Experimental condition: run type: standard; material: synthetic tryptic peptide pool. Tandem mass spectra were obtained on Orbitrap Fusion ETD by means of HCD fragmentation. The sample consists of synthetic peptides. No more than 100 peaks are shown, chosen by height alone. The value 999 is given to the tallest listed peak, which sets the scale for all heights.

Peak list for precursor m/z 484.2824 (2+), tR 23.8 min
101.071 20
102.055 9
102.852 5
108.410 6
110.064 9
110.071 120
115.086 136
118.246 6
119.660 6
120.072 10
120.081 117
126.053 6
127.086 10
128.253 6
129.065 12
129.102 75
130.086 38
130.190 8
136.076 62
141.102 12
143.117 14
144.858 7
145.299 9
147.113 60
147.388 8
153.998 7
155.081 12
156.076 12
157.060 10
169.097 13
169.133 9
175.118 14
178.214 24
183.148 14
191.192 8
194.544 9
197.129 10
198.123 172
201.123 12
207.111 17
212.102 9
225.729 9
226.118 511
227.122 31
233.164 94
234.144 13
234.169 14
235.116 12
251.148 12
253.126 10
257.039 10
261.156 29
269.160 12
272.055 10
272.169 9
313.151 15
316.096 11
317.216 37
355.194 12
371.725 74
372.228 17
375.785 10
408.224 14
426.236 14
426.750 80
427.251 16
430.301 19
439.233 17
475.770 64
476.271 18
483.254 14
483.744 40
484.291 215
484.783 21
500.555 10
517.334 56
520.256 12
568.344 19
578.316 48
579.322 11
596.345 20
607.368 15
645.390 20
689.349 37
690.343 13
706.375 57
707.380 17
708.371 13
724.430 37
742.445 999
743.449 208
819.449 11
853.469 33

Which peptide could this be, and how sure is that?
PQPQSLGLK (0.99)

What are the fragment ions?
101.07,imm Q
129.10,y1-18
130.09,y1-17
147.11,y1
198.12,a2
201.12,SL internal
226.12,b2
227.12,b2 13C
313.15,PQS internal
317.22,y3
371.73,y7^2+
372.23,y7^2+ 13C
426.24,PQSL internal
426.75,y8-18^2+
427.25,y8-18^2+ 13C
430.30,y4
475.77,precursor-17^2+
476.27,precursor-17^2+ 13C
483.25,PQSLG internal
517.33,y5
520.26,b5-18
596.35,PQSLGL internal
645.39,y6
708.37,b7
724.43,y7-18
742.45,y7
743.45,y7 13C
853.47,y8-17